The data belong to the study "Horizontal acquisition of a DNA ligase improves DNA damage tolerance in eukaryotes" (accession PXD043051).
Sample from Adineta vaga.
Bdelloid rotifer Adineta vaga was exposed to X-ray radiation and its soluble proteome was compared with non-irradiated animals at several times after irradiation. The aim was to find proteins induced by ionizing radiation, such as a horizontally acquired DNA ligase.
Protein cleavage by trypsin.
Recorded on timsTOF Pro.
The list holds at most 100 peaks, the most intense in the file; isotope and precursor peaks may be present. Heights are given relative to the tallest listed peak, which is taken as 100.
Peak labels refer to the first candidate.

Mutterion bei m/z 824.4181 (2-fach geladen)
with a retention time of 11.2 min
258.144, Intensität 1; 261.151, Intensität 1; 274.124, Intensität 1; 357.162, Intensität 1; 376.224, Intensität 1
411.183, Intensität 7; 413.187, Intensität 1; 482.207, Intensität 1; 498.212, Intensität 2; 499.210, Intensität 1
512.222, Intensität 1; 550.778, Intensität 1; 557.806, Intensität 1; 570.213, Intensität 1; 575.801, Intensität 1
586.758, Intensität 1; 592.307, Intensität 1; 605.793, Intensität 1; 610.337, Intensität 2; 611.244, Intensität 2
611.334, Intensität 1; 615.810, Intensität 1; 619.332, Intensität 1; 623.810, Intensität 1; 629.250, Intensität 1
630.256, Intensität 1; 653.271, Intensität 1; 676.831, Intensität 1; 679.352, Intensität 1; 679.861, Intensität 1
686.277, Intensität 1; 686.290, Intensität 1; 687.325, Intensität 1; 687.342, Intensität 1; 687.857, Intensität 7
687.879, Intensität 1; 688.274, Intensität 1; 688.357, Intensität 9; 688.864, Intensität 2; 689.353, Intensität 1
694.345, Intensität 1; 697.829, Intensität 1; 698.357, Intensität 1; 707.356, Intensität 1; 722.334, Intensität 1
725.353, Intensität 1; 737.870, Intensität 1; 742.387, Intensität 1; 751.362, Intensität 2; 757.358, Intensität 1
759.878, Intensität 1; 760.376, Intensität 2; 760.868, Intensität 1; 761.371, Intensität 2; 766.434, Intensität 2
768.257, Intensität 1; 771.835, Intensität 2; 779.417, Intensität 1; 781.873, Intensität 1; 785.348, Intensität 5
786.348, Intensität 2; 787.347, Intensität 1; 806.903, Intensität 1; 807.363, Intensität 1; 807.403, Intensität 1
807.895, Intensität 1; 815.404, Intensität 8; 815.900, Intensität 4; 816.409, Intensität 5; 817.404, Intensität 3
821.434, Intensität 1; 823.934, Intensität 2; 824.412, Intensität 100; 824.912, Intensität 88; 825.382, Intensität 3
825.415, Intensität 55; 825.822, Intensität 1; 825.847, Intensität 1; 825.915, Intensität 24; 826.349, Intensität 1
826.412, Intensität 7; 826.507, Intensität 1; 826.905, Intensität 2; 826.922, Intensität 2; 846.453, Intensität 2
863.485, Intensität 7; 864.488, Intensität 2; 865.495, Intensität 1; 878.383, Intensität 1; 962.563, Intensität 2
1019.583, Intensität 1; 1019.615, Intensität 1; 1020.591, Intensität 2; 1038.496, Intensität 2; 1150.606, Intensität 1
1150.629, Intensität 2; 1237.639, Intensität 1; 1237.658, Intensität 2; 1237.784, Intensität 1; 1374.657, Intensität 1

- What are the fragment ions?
  258.144 [y2-NH3], 274.124 [b2], 376.224 [y3], 411.183 [b3], 498.212 [b4], 575.801 [y10(2+)], 610.337 [y5], 611.244 [b5-H2O], 619.332 [y11(2+)], 629.250 [b5], 679.352 [y12-NH3(2+)], 686.277 [b6], 687.325 [b12(2+)], 687.857 [y12(2+)], 688.357 [y12(2+) 13C], 688.864 [y12(2+) 13C2], 751.362 [b13(2+)], 766.434 [y6], 785.348 [b7], 786.348 [b7 13C], 787.347 [b7 13C2], 815.404 [p-H2O(2+)], 815.900 [p-H2O(2+) 13C], 816.409 [p-H2O(2+) 13C2], 824.412 [p(2+)], 824.912 [p(2+) 13C], 825.415 [p(2+) 13C2], 825.915 [p(2+) 13C3], 846.453 [y7-NH3], 863.485 [y7], 864.488 [y7 13C], 865.495 [y7 13C2], 962.563 [y8], 1019.583 [y9], 1038.496 [b9], 1150.606 [y10], 1237.639 [y11]

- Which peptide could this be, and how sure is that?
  {"C(cam)LHSMGVPRPHTQK": 0.99}

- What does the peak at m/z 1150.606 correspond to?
  m/z 1150.606 is due to y10, that is, the last 10 residues (MGVPRPHTQK), charge 1+.

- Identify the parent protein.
  phosphoenolpyruvate carboxykinase (GTP) (EDS130_LOCUS1689, A0A813NTJ3, Adineta ricciae), residues 203 to 216 (other genes whose proteins hold it: 1).